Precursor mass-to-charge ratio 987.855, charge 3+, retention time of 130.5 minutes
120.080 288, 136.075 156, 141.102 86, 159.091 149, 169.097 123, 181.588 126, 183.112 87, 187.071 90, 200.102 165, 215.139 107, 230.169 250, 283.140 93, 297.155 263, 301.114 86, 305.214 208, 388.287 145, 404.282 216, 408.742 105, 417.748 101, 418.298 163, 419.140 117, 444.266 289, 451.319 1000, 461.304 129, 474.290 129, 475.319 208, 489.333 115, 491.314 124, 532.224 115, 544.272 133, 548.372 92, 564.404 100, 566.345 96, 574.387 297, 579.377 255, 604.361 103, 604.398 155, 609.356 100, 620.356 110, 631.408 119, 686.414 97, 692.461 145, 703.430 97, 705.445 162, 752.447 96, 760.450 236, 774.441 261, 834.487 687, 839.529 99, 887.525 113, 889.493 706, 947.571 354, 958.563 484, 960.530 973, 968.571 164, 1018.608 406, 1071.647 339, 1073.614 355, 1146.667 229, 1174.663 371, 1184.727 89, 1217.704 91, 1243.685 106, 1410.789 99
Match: [TMTpro]-VSITELAQASNSLISWGQDLPAQASA
Match confidence: fairly high, 90%
Other candidates: -
Modifications: a TMTpro tag on the N-terminus
Elemental formula: C123[13C]7H210N32[15N]2O44
Theoretical neutral mass: 2960.5416 Da
Neutral mass: 2960.543 Da
Order taken from the database: S10-L20, P21-A26
Interpreted peaks: 159.091 [immonium W], 305.214 [intact tag], 404.282 [b1], 491.314 [b2], 544.272 [y6], 604.398 [b3], 705.445 [b4], 834.487 [b5], 947.571 [b6], 1018.608 [b7], 1146.667 [b8], 1217.704 [b9]

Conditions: Species of origin: Mus musculus. The proteins were cleaved with trypsin. Note that the instrument was Orbitrap Fusion Lumos.